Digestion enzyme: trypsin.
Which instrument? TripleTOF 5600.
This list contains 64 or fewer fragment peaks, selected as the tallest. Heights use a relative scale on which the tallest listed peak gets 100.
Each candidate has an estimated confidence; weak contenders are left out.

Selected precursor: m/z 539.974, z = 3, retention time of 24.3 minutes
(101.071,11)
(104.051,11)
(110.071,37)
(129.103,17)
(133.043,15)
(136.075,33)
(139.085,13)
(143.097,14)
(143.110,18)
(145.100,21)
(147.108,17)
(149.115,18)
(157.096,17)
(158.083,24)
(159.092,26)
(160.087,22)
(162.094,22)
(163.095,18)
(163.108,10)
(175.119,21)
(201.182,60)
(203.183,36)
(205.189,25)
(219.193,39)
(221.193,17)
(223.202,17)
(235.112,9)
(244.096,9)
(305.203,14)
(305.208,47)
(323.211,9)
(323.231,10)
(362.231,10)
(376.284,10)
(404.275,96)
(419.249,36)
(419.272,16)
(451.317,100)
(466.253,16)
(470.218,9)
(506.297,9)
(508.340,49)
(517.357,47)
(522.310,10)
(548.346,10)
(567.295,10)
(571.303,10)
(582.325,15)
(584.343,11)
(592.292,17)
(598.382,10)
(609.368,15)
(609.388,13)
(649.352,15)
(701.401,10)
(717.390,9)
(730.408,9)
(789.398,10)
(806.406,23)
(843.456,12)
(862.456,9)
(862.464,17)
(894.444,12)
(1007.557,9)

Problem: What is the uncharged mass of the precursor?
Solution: 1616.900 Da, obtained as 3 × (m/z − 1.00728).

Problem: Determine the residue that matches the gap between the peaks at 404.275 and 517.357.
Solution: They sit 113.082 apart, and that matches leucine or isoleucine (L/I) (residue mass 113.084).

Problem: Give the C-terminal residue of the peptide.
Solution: The residue is lysine (K).

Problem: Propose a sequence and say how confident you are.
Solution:
#1 [+304.2054]-VIC[+57.0215]QGFTGK[+304.2054] [almost certain, 99%]

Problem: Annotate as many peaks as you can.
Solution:
101.07  Q immonium
133.04  C(cam) immonium
305.20  y3^2
376.28  a1
404.28  b1
451.32  y1
508.34  y2
517.36  b2
609.39  y3
862.46  b5

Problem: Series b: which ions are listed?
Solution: b1, b2 and b5.

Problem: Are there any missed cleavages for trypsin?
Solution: It has none.

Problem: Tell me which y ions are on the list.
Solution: y1, y2 and y3.